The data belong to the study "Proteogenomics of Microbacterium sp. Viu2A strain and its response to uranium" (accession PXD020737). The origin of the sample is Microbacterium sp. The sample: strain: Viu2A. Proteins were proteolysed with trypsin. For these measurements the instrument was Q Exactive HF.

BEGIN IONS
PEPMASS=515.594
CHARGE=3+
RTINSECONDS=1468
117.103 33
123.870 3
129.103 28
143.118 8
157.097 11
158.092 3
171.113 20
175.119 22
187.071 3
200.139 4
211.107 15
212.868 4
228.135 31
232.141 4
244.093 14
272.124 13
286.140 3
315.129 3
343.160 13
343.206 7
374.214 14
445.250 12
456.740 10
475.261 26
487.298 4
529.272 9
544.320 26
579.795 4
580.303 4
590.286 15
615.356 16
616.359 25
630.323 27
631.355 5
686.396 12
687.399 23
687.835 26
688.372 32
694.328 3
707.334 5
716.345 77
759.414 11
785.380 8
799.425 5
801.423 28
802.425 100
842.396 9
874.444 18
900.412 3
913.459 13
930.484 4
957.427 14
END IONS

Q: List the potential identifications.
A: {"IGDTTVRPDDAQTR": 0.99}

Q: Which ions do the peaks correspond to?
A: {"175.119": "y1+ +R", "475.261": "y4+ +AQT", "590.286": "y5+ +D", "529.272": "y9++", "579.795": "y10++ +T", "630.323": "y11++ +T", "687.835": "y12++ +D", "716.345": "y13++ +G", "171.113": "b2+ +IG", "286.140": "b3+ +D", "158.092": "y1-NH3+", "707.334": "y13-H2O++", "143.118": "a2+", "315.129": "int. DAQ"}

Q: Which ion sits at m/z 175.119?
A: Peak at m/z 175.119, assigned y1+: the last residue (R), charge 1+.

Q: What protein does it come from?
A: 50S ribosomal protein L30 (rpmD, A0ACD4B4B2, Microbacterium maritypicum), residues 32 to 45.

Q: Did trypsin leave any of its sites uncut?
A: No missed cleavages.